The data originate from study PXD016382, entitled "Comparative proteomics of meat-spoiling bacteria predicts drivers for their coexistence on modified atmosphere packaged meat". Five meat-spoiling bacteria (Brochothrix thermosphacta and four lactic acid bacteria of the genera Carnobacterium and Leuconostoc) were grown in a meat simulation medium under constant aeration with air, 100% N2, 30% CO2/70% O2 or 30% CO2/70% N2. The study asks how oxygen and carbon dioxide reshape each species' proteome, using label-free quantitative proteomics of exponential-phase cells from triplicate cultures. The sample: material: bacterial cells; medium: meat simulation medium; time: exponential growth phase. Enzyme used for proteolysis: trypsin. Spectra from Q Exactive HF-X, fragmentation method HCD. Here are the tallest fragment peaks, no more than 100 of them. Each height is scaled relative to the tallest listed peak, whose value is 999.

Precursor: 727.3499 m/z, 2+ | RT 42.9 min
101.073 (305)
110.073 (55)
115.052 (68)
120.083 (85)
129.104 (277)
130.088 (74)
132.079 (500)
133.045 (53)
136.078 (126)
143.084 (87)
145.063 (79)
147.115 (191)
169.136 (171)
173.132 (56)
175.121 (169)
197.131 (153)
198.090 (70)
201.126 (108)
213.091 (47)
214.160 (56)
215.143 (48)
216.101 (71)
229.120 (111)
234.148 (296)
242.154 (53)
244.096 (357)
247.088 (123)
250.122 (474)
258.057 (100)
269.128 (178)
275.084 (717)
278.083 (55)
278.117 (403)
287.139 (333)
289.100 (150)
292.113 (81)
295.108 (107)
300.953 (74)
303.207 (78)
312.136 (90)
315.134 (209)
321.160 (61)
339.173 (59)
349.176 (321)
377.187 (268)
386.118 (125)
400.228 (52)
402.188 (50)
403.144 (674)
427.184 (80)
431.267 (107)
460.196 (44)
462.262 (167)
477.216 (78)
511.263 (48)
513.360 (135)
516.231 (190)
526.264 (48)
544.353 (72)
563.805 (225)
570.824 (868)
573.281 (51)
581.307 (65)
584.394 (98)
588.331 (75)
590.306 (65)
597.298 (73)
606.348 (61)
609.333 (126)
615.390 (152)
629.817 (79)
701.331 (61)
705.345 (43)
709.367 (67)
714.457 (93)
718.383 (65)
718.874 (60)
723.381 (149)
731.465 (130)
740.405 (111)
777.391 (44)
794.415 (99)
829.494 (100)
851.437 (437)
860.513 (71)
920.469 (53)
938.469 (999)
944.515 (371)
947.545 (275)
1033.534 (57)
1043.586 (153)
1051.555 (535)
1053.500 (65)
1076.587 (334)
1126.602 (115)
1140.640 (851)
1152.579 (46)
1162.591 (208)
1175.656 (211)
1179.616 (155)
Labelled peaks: 147.12 y1 +K, 234.15 y2 +S, 349.18 y3 +D, 462.26 y4 +I, 609.33 y5 +F, 723.38 y6 +N, 794.42 y7 +A, 851.44 y8 +G, 938.47 y9 +S, 1051.56 y10 +L, 1179.62 y11 +Q, 590.31 y11^2+, 275.08 b2 +NC[Carbamidomethyl], 403.14 b3 +Q, 516.23 b4 +L, 129.10 y1-H2O, 130.09 y1-NH3, 777.39 y7-NH3, 1162.59 y11-NH3, 581.31 y11-H2O^2+, 258.06 b2-NH3, 386.12 b3-NH3, 247.09 a2, 198.09 internal-SGA-H2O, 216.10 internal-SGA, 402.19 internal-C[Carbamidomethyl]QL, 101.07 immonium Q, 120.08 immonium F, 133.05 immonium C(cam)
Best hit: NC[Carbamidomethyl]QLSGANFIDSK
Reliability: 99%
Calculated mass: 1452.6667 Da; Error: +12.7 ppm; Matched intensity: 39%; Cleavages seen: 11 of 12; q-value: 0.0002; Measured neutral mass: 1452.685 Da
Looks chimeric with: NYVESEFAPLKR (2+), giving 175.12 y1, 278.12 b2, 377.19 b3, 513.36 y4, 584.39 y5, 731.47 y6, 860.51 y7, 947.55 y8, 1076.59 y9, 1175.66 y10